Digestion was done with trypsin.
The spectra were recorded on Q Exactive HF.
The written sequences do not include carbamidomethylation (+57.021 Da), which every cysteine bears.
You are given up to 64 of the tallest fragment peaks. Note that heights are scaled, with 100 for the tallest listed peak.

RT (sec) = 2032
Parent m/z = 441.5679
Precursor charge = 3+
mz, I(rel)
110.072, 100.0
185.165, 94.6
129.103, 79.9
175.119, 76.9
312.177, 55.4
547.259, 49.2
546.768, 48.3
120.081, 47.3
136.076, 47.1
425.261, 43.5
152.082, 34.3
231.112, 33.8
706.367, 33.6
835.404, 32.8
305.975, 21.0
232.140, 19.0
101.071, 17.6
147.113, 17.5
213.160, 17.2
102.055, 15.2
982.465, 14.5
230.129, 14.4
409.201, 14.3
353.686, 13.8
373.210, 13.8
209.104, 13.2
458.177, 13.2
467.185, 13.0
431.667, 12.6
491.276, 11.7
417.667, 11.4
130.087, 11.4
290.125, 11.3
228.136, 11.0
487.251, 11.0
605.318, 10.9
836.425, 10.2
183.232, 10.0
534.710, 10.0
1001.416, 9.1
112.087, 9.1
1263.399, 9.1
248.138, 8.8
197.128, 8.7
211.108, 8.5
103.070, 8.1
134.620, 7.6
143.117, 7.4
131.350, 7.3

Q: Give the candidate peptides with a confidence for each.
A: LVQFETNMKGR
Est. probability: 99%

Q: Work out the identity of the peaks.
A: a2 (185.165), y1 (175.119), y9-NH3++ (547.259), y9-H2O++ (546.768), immonium F (120.081), y6 (706.367), y7 (835.404), y2 (232.140), immonium Q (101.071), b2 (213.160), immonium E (102.055), y8 (982.465), y7-H2O++ (409.201), y6++ (353.686), y4 (491.276), int(VQ) (228.136), y5 (605.318), immonium R-NH3 (112.087)

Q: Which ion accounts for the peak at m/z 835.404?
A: That's y7 at m/z 835.404, in other words the last 7 residues (ETNMKGR), charge 1+.

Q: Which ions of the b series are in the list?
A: b2.